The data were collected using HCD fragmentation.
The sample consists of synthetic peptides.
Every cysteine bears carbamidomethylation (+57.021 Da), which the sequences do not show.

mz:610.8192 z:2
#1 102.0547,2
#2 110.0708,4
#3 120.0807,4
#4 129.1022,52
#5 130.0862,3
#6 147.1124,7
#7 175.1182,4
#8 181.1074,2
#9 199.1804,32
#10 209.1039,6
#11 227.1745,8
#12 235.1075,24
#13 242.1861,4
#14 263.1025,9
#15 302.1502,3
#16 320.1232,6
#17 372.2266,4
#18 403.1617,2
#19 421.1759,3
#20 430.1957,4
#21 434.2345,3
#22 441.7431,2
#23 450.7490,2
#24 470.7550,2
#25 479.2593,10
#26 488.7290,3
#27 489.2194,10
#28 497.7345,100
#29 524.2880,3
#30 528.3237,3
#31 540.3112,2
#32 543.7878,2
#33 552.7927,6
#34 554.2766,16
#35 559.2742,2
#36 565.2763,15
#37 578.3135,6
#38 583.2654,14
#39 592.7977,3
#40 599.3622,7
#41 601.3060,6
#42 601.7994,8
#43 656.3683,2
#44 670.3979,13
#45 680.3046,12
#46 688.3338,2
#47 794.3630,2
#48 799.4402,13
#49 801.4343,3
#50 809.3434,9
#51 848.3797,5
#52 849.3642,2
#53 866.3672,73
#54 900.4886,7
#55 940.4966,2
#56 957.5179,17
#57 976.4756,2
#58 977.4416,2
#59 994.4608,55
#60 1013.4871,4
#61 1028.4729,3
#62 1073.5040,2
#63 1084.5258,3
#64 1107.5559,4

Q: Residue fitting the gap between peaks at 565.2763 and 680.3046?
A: Observed difference: 115.0283. Matching residue: aspartate (D). Residue mass: 115.0269.

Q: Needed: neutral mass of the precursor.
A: Result 1219.624 Da; calc: (m/z − 1.00728) × 2.

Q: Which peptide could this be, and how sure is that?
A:
1. IIKGEDMASTR (prob. 99%)

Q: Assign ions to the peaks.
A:
497.7345 y9 2+
866.3672 y8
994.4608 y9
199.1804 a2
554.2766 y10 2+
565.2763 y5
680.3046 y6
489.2194 y9-NH3 2+
809.3434 y7
227.1745 b2
175.1182 y1
242.1861 int(IK)
1107.5559 y10
430.1957 int(KGED)
434.2345 y4
488.7290 y9-H2O 2+
977.4416 y9-NH3
102.0547 immonium E
656.3683 b6
Another precursor seems to contribute: DFGTEAARPQK, charge 2, m/z 610.31; its peaks: y1 147.1124, b2 263.1025, b3 320.1232, y3 372.2266, y4 528.3237, y5 599.3622, y6 670.3979, y7 799.4402, y8 900.4886, b10 1073.5040